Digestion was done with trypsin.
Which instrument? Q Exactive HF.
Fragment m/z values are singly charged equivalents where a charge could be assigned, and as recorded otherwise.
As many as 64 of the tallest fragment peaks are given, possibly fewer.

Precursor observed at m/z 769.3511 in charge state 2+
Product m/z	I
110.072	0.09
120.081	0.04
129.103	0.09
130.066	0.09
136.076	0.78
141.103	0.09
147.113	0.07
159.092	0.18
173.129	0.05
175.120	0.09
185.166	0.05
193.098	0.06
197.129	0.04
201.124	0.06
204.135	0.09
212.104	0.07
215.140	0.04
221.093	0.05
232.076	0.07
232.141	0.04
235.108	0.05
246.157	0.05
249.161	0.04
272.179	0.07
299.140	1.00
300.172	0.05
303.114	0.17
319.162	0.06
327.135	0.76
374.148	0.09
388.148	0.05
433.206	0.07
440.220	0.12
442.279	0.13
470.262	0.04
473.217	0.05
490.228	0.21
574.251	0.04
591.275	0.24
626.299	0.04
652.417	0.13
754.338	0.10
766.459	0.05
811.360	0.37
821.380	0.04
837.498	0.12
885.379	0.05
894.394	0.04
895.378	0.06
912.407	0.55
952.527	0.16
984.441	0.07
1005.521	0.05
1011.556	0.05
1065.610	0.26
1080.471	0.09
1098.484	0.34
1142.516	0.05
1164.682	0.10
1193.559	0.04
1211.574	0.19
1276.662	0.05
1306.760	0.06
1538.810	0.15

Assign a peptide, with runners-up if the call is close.
1) YYLWTGYTGNDGK	99%

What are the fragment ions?
y(1)-H2O+	129.103
imm. Y	136.076
y(1)+	147.113
imm. W	159.092
int(GY-CO)	193.098
y(2)+	204.135
int(GY)	221.093
int(LW-CO)	272.179
a(2)+	299.140
int(LW)	300.172
y(3)+	319.162
b(2)+	327.135
int(TGND)	388.148
y(4)+	433.206
b(3)+	440.220
y(5)+	490.228
y(6)-NH3+	574.251
y(6)+	591.275
b(4)+	626.299
y(7)+	754.338
y(8)+	811.360
y(9)-H2O+	894.394
y(9)-NH3+	895.378
y(9)+	912.407
y(10)-H2O+	1080.471
y(10)+	1098.484
y(11)-H2O+	1193.559
y(11)+	1211.574

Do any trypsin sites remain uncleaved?
It has none.

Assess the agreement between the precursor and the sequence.
m/z calculated: 769.3515. Resulting error: -0.6 ppm.

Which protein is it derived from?
phospholipase C (plcN1, A0ABY3YUT3), residues 180 to 192.